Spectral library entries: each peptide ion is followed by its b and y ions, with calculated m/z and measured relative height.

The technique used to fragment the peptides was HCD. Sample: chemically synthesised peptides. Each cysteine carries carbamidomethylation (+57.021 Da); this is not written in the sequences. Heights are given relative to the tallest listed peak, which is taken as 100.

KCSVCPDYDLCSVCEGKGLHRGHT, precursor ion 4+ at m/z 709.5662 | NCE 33
120.0655 10 y1
257.1244 4 y2
289.1329 8 b2
314.1459 5 y3
470.2470 8 y4
475.2333 25 b4
481.7676 5 y9^2+
533.2489 7 y14^3+
546.2889 5 y10^2+
563.2206 5 b9^2+
570.9436 4 y15^3+
607.3059 15 y5
626.3042 26 y11^2+
635.2640 55 b5
675.8384 23 y12^2+
719.3544 66 y13^2+
734.3336 10 y19^3+
777.4114 20 y7
799.3698 100 y14^2+
847.3437 37 b7
855.9117 45 y15^2+
913.4252 33 y16^2+
962.5279 14 y9
994.9569 21 y17^2+
1052.4703 6 y18^2+
1100.9967 10 y19^2+
1125.4340 29 b9
1238.5181 4 b10
1251.6011 8 y11

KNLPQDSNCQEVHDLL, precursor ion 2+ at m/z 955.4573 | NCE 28
243.1452 9 b2
356.2292 46 b3
497.2718 44 y4
581.3406 6 b5
596.3402 10 y5
657.7908 5 b11^2+
696.3675 22 b6
707.3250 2 b12^2+
725.3828 3 y6
775.8544 33 b13^2+
777.8463 26 y13^2+
833.3679 100 b14^2+
834.3883 13 y14^2+
889.9100 78 b15^2+
891.4098 6 y15^2+
1013.4720 5 y8
1127.5150 5 y9
1185.5317 3 b10
1214.5470 13 y10
1314.5743 8 b11
1329.5740 5 y11
1413.6427 16 b12
1554.6853 10 y13

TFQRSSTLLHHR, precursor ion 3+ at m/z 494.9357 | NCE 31
175.1190 53 y1
225.1220 44 y3^2+
249.1234 13 b2
281.6641 22 y4^2+
312.1779 42 y2
338.2061 11 y5^2+
388.7299 2 y6^2+
404.7010 4 b7^2+
449.2368 100 y3
475.7620 4 y8^2+
533.2831 4 b4
553.8125 7 y9^2+
562.3209 62 y4
586.3146 7 b10^2+
617.8418 91 y10^2+
620.3151 7 b5
654.8440 4 b11^2+
675.4049 20 y5
707.3471 11 b6
776.4526 4 y6
808.3948 36 b7
921.4789 31 b8
1034.5629 20 b9
1171.6218 7 b10

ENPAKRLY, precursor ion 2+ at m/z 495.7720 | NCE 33
182.0812 14 y1
244.0928 12 b2
295.1652 1 y2
325.7029 2 y5^2+
348.6930 1 b6^2+
374.2292 100 y6^2+
405.2350 7 b7^2+
431.2507 9 y7^2+
451.2664 12 y3
579.3613 25 y4
650.3984 30 y5
747.4512 93 y6

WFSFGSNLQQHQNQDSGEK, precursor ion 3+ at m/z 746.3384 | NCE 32
147.1128 29 y1
276.1554 9 y2
333.1768 21 y3
334.1550 38 b2
420.2089 76 y4
421.1870 22 b3
521.7311 10 y9^2+
535.2358 33 y5
649.7896 5 y11^2+
663.2944 12 y6
706.3317 21 y12^2+
763.3531 14 y13^2+
777.3373 41 y7
806.8691 14 y14^2+
835.3799 60 y15^2+
905.3959 38 y8
908.9141 33 y16^2+
909.4031 50 b15^2+
952.4301 100 y17^2+
952.9192 98 b16^2+
1025.9644 22 y18^2+
1042.4548 59 y9
1170.5134 19 y10
1298.5720 17 y11
1411.6560 7 y12